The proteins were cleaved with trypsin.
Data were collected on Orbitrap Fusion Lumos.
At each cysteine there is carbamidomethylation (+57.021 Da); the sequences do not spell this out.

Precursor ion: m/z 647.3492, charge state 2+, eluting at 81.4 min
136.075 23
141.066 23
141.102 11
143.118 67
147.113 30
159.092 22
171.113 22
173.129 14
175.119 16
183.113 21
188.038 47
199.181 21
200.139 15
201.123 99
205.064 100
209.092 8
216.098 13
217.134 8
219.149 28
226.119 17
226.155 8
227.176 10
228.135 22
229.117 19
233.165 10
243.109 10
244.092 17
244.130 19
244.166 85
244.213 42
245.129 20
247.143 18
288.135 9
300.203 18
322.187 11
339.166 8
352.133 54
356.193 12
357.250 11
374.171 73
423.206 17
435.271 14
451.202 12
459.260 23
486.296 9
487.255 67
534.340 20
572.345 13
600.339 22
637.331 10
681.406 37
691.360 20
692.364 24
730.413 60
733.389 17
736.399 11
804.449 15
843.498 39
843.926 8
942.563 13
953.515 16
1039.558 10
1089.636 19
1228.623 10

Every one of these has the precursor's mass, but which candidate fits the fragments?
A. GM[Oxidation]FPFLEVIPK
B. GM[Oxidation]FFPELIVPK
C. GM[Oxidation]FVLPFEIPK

Answer: C

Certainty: 99%
Peak annotations:
m/z 141.066: b2-CH4SO
m/z 147.113: y1
m/z 205.064: b2
m/z 226.155: y2-H2O
m/z 244.166: y2
m/z 288.135: b3-CH4SO
m/z 352.133: b3
m/z 357.250: y3
m/z 374.171: internal-PFE
m/z 423.206: a4
m/z 451.202: b4
m/z 486.296: y4
m/z 487.255: internal-LPFE
m/z 730.413: y6
m/z 843.498: y7
m/z 942.563: y8
m/z 1089.636: y9